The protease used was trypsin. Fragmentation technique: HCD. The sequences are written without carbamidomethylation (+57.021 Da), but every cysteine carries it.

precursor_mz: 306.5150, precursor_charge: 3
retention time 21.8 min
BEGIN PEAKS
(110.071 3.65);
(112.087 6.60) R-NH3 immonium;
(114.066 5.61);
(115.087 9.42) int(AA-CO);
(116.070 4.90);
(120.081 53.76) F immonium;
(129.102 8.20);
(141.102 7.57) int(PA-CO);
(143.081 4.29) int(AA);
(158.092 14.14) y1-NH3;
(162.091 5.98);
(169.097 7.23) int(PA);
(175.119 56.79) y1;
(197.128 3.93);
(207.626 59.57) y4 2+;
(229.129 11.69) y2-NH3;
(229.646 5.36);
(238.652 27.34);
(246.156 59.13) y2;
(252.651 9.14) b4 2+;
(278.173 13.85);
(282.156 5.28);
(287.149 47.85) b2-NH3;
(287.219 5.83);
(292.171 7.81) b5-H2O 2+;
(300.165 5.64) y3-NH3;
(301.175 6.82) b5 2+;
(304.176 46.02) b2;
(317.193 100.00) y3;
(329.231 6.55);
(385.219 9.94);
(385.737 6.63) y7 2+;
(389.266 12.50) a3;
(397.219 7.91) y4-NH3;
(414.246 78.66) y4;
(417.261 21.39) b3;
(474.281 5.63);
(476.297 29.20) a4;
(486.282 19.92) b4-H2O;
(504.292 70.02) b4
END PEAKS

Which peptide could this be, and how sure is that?
1. FRLSPAAR, probability 0.99

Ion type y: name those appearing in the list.
y1, y2, y3, y4 and y7.